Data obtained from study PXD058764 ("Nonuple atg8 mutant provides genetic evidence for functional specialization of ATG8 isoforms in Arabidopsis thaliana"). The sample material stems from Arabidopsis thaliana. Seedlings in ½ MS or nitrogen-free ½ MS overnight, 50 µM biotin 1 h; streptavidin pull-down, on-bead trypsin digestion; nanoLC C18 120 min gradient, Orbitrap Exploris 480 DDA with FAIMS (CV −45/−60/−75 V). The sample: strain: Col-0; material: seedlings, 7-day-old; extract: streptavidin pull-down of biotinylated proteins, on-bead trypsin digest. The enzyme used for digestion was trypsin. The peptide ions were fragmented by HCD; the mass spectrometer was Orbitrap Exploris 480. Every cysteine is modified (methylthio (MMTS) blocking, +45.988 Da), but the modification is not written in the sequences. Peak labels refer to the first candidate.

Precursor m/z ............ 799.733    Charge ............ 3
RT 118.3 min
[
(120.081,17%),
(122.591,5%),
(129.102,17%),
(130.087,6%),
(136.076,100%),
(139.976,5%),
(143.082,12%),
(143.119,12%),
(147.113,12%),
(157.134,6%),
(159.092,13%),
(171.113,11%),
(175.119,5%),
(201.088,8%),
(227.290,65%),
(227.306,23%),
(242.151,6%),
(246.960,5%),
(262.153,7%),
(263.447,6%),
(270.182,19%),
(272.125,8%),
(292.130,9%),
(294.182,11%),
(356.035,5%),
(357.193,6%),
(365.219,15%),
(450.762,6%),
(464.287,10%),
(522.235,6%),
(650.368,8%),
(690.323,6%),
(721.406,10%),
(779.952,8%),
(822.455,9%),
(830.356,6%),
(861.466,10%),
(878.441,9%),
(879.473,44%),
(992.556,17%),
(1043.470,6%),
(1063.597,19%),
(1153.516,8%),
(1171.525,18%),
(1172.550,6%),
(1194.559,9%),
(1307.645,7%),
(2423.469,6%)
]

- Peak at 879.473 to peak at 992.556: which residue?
  The peaks are 113.083 apart, matching leucine or isoleucine (L/I) with residue mass 113.084.

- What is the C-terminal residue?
  K = lysine.

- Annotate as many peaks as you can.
  - 120.081: immonium F
- 129.102: y1-H2O
- 130.087: y1-NH3
- 136.076: immonium Y
- 143.082: b2
- 143.119: int(GL-CO)
- 147.113: y1
- 159.092: immonium W
- 171.113: int(GL)
- 201.088: int(AE)
- 242.151: int(ALG)
- 272.125: b3
- 292.130: int(AGY)
- 294.182: y2
- 357.193: int(AWV)
- 365.219: y3
- 464.287: y4
- 650.368: y5
- 721.406: y6
- 822.455: y7
- 861.466: y8-H2O
- 879.473: y8
- 992.556: y9
- 1043.470: b11
- 1063.597: y10
- 1153.516: b13-H2O
- 1171.525: b13

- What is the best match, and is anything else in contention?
  - AAEATNEGLDAAGYALGTAWVAFK | 99%

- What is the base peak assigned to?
  Ion: immonium Y. m/z: 136.076. Corresponds to the immonium ion of tyrosine.